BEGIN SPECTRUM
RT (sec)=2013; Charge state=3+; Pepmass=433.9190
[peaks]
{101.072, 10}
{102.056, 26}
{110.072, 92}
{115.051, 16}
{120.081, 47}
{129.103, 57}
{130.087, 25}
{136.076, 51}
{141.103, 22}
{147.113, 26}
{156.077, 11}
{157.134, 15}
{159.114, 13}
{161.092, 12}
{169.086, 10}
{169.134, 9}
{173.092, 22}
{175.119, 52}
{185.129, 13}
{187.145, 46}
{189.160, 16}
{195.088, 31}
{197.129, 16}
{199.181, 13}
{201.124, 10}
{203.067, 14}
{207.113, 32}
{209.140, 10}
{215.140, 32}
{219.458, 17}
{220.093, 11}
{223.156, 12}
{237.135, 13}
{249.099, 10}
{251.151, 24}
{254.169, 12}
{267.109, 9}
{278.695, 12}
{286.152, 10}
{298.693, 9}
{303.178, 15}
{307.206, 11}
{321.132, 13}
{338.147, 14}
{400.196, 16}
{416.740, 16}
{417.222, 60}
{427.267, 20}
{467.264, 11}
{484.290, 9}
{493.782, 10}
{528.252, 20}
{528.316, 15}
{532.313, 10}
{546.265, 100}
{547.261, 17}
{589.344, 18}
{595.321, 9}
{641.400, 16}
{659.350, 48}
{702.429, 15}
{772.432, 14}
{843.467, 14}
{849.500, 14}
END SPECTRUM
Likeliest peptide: LTK[+114.0429]ALLENQR
Estimated probability: 0.99
Elemental formula: C55H98N18O18; Precursor error: +3.5 ppm; Source protein: Centrosomal protein of 85 kDa-like (CEP85L, Q5SZL2); Residues: 668-677; Species: Homo sapiens; Neutral mass: 1298.735 Da; Residues the ladder does not order: L1-T2
Identified fragments: 101.07 Q immonium, 102.06 E immonium, 175.12 y1+, 187.15 a2+, 197.13 b2-H2O+, 215.14 b2+, 286.15 y2-NH3+, 303.18 y2+, 400.20 y3-NH3+, 417.22 y3+, 427.27 int(K[+114.0429]AL), 528.25 y4-H2O+, 528.32 b4+, 546.27 y4+, 641.40 b5+, 659.35 y5+, 772.43 y6+, 843.47 y7+

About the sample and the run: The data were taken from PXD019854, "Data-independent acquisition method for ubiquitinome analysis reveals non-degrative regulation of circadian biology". organism=Homo sapiens. Sample conditions: strain: U2OS; material: cells; treatment: MG132 (proteasome inhibitor); dose: 10 µM; time: 4 h; medium: DMEM with 10% fetal bovine serum; extract: diGly (K-ε-GG) antibody enrichment; fraction: pool P2. Protease for the digest: trypsin. Setup: Q Exactive, HCD.